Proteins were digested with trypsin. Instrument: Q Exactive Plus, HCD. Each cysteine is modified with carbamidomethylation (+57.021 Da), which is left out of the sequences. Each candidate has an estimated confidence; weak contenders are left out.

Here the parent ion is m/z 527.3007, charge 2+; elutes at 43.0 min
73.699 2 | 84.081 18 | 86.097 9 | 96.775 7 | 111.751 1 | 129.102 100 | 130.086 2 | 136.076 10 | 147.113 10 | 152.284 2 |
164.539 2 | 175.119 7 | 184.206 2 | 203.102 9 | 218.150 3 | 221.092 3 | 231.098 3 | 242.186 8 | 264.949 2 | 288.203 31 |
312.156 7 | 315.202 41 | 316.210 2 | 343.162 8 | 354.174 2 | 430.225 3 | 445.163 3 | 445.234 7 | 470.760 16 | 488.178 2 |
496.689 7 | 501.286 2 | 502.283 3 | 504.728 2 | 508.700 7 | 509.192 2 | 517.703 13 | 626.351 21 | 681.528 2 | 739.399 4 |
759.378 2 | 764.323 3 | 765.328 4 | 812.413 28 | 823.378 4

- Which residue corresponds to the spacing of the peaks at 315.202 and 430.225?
  The residue matching the gap of 115.023 is aspartate (D), residue mass 115.027.

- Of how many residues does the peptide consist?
  Peptide length = 10 residues.

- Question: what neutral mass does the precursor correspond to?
  Mass (neutral) 1052.587 Da, computed as (m/z − 1.00728) × 2.

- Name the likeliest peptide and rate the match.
  1. IKGEPVDPAK - confident

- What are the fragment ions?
  y1 147.113 | y2 218.150 | y3 315.202 | y4 430.225 | y6 626.351 | y8 812.413 | y9++ 470.760 | b2 242.186 | b7 739.399 | y1-H2O 129.102 | y1-NH3 130.086 | PVD internal 312.156 | imm. K-NH3 84.081 | imm. L/I 86.097

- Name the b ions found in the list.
  b2 and b7.